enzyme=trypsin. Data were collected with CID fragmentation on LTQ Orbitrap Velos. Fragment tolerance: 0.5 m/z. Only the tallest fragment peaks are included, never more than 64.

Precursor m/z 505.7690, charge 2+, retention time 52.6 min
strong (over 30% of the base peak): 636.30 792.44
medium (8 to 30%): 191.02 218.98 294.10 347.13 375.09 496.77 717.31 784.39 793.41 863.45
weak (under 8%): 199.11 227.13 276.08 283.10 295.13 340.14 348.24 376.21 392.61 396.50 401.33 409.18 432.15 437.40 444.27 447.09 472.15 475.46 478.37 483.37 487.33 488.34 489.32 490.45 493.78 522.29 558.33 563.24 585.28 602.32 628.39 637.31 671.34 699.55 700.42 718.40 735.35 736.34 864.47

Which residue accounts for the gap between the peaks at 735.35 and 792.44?
With a residue mass of 57.02, glycine (G) matches the gap of 57.09.

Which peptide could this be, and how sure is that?
* FAGVNLDFK (0.99)

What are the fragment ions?
191.02 is a(2); 218.98 is b(2); 276.08 is b(3); 294.10 is y(2); 347.13 is a(4); 375.09 is b(4); 376.21 is b(4) iso1; 409.18 is y(3); 432.15 is y(8)(2+); 472.15 is b(5)-17; 496.77 is precursor-18(2+); 522.29 is y(4); 585.28 is b(6)-17; 636.30 is y(5); 637.31 is y(5) iso1; 717.31 is b(7); 735.35 is y(6); 736.34 is y(6) iso1; 792.44 is y(7); 793.41 is y(7) iso1; 863.45 is y(8)

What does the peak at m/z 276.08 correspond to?
That peak, m/z 276.08, is b(3): the first 3 residues (FAG), charge 1+.

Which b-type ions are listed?
b2, b3, b4 and b7.

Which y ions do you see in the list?
y2, y3, y4, y5, y6, y7 and y8.

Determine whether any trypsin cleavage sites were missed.
None were missed.